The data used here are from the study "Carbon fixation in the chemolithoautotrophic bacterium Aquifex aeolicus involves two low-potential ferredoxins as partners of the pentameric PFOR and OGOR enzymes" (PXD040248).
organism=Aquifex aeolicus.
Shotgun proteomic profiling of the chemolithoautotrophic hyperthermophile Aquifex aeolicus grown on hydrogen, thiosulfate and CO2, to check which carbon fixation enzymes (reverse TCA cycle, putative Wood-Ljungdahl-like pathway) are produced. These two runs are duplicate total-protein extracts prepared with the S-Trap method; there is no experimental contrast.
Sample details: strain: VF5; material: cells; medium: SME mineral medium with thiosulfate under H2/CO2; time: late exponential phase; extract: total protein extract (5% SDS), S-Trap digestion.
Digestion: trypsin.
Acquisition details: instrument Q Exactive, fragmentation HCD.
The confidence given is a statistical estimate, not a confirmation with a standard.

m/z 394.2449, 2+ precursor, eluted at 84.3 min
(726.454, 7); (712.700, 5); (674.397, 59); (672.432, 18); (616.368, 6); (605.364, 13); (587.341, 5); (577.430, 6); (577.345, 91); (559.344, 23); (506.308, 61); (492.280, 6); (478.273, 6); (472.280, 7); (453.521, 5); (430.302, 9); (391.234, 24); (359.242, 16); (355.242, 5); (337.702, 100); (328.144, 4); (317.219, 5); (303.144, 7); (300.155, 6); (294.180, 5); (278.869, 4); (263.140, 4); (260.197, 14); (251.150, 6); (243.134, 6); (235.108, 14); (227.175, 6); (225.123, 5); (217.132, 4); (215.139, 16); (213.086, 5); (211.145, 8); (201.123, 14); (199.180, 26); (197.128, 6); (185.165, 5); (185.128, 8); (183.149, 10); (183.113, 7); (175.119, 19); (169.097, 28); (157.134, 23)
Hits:
- IPAFLAR, probability 0.99
Modified residues: none
Bond coverage: 5 of 6
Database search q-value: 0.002
Protein: Ferrous iron transport protein B (feoB, O67296)
Location: 553-559
Organism: Aquifex aeolicus
Observed mass: 786.475 Da
Order not shown by the fragments: L5-A6
Ions assigned: y1 = 175.119, y3 = 359.242, y4 = 506.308, y5 = 577.345, y6 = 674.397, y6++ = 337.702, b2 = 211.145, a2 = 183.149, internal LA-CO = 157.134, internal PA = 169.097, internal LA = 185.128